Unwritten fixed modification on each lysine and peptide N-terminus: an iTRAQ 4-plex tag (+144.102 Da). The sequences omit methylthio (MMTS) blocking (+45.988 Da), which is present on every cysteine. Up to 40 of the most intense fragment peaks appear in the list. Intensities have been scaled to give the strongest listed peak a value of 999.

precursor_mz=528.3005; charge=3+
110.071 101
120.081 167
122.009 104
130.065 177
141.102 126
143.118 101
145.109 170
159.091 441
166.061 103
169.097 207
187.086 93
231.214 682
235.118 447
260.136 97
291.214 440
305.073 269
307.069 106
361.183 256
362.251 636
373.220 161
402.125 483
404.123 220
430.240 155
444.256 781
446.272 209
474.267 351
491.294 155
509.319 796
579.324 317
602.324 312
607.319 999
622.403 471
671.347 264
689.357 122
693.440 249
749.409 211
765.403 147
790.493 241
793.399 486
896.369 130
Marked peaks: {"y1": 291.214, "y2": 362.251, "y3": 509.319, "y4": 622.403, "y5": 693.440, "y6": 790.493, "b2": 373.220, "b3": 444.256, "b4": 607.319, "b5": 793.399, "a4": 579.324, "a5": 765.403, "internal PA-28": 141.102, "internal PA": 169.097, "immonium F": 120.081, "immonium W": 159.091, "whole tag": 145.109}
Best match: VEAYWPALFAK (confidence 99%)
Mods: only the fixed ones
Elemental formula: C73[13C]6H115N15[15N]2O17
Monoisotopic mass: 1581.8799 Da
Cleavages seen: 9 of 10
Protein: 60S acidic ribosomal protein P1 (CFC21_098223, A0A3B6RH62)
Location: 38-48
Taxon: Triticum aestivum
Precursor neutral mass: 1581.880 Da
Residues whose order the peaks leave open: V1-E2
Apparently also in the isolation window: DTLQSCGLAVPHC, 3+, precursor 527.23. Ions: y2 305.073, b2 361.183, y3 402.125, b3 474.267, b4 602.324, b5 689.357

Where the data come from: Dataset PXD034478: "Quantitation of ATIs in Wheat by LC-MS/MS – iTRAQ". The study covers Triticum aestivum and Triticum turgidum subsp. durum. Conditions of this sample: material: wholemeal flour (grain); extract: total extractable protein (50% 1-propanol, Tris-HCl, DTT), tryptic peptides; itraq mix: control cultivar (114, 116) and ATI-silenced line (115, 117). Protein cleavage by trypsin. Mass spectrometer used: Q Exactive HF.